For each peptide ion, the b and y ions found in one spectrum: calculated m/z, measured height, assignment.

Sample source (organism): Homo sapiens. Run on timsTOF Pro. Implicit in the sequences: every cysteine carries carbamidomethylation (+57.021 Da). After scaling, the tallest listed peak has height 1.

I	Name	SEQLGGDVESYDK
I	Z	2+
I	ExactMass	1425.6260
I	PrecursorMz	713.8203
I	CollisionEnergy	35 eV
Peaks
#1 [1210.559,0.13] y11+
#2 [1082.500,0.64] y10+
#3 [969.416,0.69] y9+
#4 [915.405,0.15] b9+
#5 [912.395,0.60] y8+
#6 [855.373,0.27] y7+
#7 [740.346,0.26] y6+
#8 [687.294,0.17] b7+
#9 [641.278,0.39] y5+
#10 [572.267,0.27] b6+
#11 [515.246,0.31] b5+
#12 [512.235,0.33] y4+
#13 [458.225,0.19] b4+
#14 [425.203,0.35] y3+
#15 [345.140,1.00] b3+
#16 [262.140,0.40] y2+
#17 [217.082,0.35] b2+

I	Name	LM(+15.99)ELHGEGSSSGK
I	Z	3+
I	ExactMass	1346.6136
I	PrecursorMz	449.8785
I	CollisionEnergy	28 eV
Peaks
#1 [1057.462,0.22] b10+
#2 [958.459,0.36] y10+
#3 [883.398,0.33] b8+
#4 [845.375,0.17] y9+
#5 [708.316,1.00] y8+
#6 [651.294,0.24] y7+
#7 [617.772,0.32] y12++
#8 [544.254,0.37] y11++
#9 [522.252,0.26] y6+
#10 [479.733,0.27] y10++
#11 [423.191,0.57] y9++
#12 [390.169,0.45] b3+
#13 [378.198,0.46] y4+
#14 [291.166,0.50] y3+

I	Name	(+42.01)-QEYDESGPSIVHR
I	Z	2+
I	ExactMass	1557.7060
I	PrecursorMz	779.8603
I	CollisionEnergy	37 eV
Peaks
#1 [1388.644,0.47] y12+
#2 [1096.538,0.69] y10+
#3 [981.511,0.42] y9+
#4 [852.469,0.86] y8+
#5 [765.437,0.69] y7+
#6 [708.415,0.91] y6+
#7 [463.182,0.63] b3+
#8 [312.178,1.00] y2+

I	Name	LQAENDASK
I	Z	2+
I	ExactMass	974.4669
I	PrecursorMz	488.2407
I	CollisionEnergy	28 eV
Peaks
#1 [862.390,0.35] y8+
#2 [734.332,1.00] y7+
#3 [663.294,0.52] y6+
#4 [534.252,0.32] y5+
#5 [420.209,0.35] y4+
#6 [305.182,0.24] y3+

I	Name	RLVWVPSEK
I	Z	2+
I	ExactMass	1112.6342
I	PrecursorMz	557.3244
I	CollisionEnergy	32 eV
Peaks
#1 [967.536,0.64] b8+
#2 [838.493,0.34] b7+
#3 [745.388,0.56] y6+
#4 [654.409,1.00] b5+
#5 [559.309,0.52] y5+
#6 [555.340,0.82] b4+
#7 [460.240,0.48] y4+
#8 [369.261,0.29] b3+

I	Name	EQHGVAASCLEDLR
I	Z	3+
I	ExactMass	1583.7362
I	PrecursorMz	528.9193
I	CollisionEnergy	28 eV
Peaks
#1 [1327.642,0.19] y12+
#2 [1034.494,0.15] y9+
#3 [963.456,0.19] y8+
#4 [892.419,0.18] y7+
#5 [805.387,0.30] y6+
#6 [780.363,0.47] b8+
#7 [693.331,1.00] b7+
#8 [664.325,0.34] y12++
#9 [645.357,0.69] y5+
#10 [622.294,0.47] b6+
#11 [551.257,0.23] b5+
#12 [532.273,0.50] y4+
#13 [482.232,0.41] y8++
#14 [452.189,0.17] b4+
#15 [403.197,0.47] y6++
#16 [395.167,0.20] b3+
#17 [288.203,0.51] y2+

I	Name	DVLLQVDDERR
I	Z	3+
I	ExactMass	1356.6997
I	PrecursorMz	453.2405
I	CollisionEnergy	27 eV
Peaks
#1 [917.444,0.33] y7+
#2 [789.385,0.47] y6+
#3 [690.317,0.45] y5+
#4 [575.290,0.46] y4+
#5 [572.309,0.76] y9++
#6 [569.329,0.33] b5+
#7 [515.767,0.60] y8++
#8 [460.263,0.50] y3+
#9 [459.225,0.47] y7++
#10 [395.196,1.00] y6++
#11 [288.148,0.52] y4++

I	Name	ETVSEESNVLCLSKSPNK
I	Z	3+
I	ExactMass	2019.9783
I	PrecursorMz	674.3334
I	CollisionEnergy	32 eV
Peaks
#1 [1145.635,1.00] y10+
#2 [1046.566,0.35] y9+
#3 [933.482,0.33] y8+
#4 [895.951,0.48] y16++
#5 [846.417,0.30] y15++
#6 [802.901,0.52] y14++
#7 [773.452,0.46] y7+
#8 [738.380,0.67] y13++
#9 [673.858,0.70] y12++
#10 [660.367,0.38] y6+
#11 [573.321,0.11] y10++
#12 [358.208,0.49] y3+